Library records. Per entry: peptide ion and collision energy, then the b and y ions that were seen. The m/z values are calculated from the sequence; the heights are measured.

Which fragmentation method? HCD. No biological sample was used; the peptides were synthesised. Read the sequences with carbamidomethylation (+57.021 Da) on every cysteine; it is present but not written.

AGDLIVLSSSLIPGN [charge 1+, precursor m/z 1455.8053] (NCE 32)
(244.093 17) [b3]
(287.135 20) [y3]
(357.177 70) [b4]
(400.219 5) [y4]
(470.261 87) [b5]
(569.329 100) [b6]
(682.413 61) [b7]
(769.445 36) [b8]
(856.477 8) [b9]
(943.509 8) [b10]

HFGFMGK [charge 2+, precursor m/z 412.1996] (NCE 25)
(147.113 26) [y1]
(204.134 49) [y2]
(285.135 63) [b2]
(310.636 1) [b5²⁺]
(335.175 22) [y3]
(342.156 5) [b3]
(343.670 1) [y6²⁺]
(482.243 7) [y4]
(489.224 40) [b4]
(539.265 71) [y5]
(620.265 22) [b5]
(677.286 28) [b6]
(686.333 100) [y6]

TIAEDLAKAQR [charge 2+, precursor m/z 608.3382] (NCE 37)
(175.119 17) [y1]
(215.139 49) [b2]
(286.176 10) [b3]
(287.177 3) [y5²⁺]
(303.178 5) [y2]
(343.719 4) [y6²⁺]
(374.215 21) [y3]
(415.219 1) [b4]
(457.253 2) [b9²⁺]
(465.754 6) [y8²⁺]
(501.272 20) [y9²⁺]
(502.310 25) [y4]
(530.246 2) [b5]
(557.814 3) [y10²⁺]
(573.347 41) [y5]
(686.431 46) [y6]
(801.458 38) [y7]
(913.499 3) [b9]
(930.500 30) [y8]
(1001.537 100) [y9]
(1114.621 1) [y10]

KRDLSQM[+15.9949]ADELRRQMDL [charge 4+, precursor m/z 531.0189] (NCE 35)
(132.102 61) [y1]
(200.619 9) [b3²⁺]
(247.129 11) [y2]
(257.161 6) [b4²⁺]
(285.203 8) [b2]
(300.677 14) [b5²⁺]
(364.706 10) [b6²⁺]
(400.230 26) [b3]
(409.719 17) [y6²⁺]
(438.224 7) [b7²⁺]
(465.224 14) [y11³⁺]
(466.261 58) [y7²⁺]
(473.742 10) [b8²⁺]
(487.249 17) [b12³⁺]
(513.314 17) [b4]
(530.782 66) [y8²⁺]
(588.296 35) [y9²⁺]
(623.814 100) [y10²⁺]
(652.319 10) [b11²⁺]
(662.329 4) [y5]
(697.332 43) [y11²⁺]
(730.370 8) [b12²⁺]
(761.361 6) [y12²⁺]